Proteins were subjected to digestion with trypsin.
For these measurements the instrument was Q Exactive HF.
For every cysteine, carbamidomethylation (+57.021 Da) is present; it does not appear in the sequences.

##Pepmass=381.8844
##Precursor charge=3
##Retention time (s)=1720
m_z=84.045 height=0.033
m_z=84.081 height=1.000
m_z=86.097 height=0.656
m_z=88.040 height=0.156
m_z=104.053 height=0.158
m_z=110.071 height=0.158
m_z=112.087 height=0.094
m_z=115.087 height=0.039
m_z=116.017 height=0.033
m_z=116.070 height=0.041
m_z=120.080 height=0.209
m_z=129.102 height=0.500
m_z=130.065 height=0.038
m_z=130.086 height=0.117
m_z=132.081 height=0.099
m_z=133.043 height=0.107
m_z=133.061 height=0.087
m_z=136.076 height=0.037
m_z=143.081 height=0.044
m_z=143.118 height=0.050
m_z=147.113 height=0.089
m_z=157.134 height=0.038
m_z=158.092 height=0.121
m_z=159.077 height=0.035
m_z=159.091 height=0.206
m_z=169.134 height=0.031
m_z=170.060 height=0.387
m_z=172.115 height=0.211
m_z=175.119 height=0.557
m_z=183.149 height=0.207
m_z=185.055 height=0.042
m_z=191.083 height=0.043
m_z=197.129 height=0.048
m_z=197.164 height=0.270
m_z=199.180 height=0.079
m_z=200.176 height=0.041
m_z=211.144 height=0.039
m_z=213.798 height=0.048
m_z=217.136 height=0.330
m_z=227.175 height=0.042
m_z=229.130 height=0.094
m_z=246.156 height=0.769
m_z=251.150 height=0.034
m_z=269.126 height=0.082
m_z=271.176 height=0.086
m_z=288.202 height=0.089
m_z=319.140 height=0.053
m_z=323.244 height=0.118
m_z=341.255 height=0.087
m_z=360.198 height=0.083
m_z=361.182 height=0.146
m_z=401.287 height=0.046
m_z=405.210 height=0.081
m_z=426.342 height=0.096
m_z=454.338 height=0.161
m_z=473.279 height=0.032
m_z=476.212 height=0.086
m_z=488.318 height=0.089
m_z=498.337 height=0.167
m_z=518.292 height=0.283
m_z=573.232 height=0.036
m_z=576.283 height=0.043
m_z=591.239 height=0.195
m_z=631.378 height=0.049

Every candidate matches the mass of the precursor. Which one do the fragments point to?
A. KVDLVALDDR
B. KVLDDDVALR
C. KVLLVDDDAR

Best fit: C

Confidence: near certain
Assignments:
| m/z | ion |
|---|---|
| 84.081 | imm K-NH3 |
| 86.097 | imm L/I |
| 88.040 | imm D |
| 112.087 | imm R-NH3 |
| 158.092 | y1-NH3 |
| 175.119 | y1 |
| 200.176 | a2 |
| 211.144 | b2-NH3 |
| 229.130 | y2-NH3 |
| 246.156 | y2 |
| 323.244 | b3-H2O |
| 341.255 | b3 |
| 361.182 | y3 |
| 426.342 | a4 |
| 454.338 | b4 |
| 476.212 | y4 |
| 573.232 | y5-H2O |
| 591.239 | y5 |